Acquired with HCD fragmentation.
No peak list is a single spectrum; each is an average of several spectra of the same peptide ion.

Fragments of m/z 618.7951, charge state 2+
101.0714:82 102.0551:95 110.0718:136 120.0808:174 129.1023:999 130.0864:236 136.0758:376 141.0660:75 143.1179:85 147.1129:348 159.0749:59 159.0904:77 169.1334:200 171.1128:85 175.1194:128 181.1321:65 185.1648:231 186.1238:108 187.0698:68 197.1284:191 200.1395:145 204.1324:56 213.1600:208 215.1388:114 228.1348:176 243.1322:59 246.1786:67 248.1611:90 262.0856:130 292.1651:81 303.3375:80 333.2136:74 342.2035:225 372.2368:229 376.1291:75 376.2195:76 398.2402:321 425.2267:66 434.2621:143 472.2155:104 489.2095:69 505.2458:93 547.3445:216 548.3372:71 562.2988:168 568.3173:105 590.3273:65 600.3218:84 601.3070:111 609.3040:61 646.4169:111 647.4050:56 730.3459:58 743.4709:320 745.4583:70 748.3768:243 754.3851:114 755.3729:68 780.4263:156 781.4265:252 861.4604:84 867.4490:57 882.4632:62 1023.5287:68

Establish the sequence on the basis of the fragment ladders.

The precursor appears at m/z 618.7951 with charge 2+; its neutral mass is 1235.576 Da.

y ions, from the C-terminus, starting at water plus a proton (19.018):
y1 147.1129: +128.0951 = K
y2 248.1611: +101.0482 = T
y3 376.2195: +128.0584 = Q
y4 562.2988: +186.0793 = W
y5 748.3768: +186.0780 = W
y6 861.4604: +113.0836 = L/I
How far from the last y ion to MH+? 375.12 = a gap (residues unknown)

Stepping through the b ions from the N-terminus, beginning from a proton (1.007):
b2 262.0856: +261.0783 = a gap that fits M(+15.99) + N (order open)
b3 376.1291: +114.0435 = N
b4 489.2095: +113.0804 = L/I

That gives [261.0783]NLWWQTK; these steps do not settle the rest. L = Leu or Ile.

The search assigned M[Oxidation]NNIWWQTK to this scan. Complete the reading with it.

Gap 261.0783 -> M[Oxidation]N (261.078)
Calculated mass 1235.576 Da; observed 1235.576 Da.

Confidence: 99%
Ion assignments:
147.1129 → y1
248.1611 → y2
376.2195 → y3
562.2988 → y4
748.3768 → y5
861.4604 → y6
262.0856 → b2
376.1291 → b3
489.2095 → b4
129.1023 → y1-H2O
130.0864 → y1-NH3
101.0714 → immonium Q
159.0904 → immonium W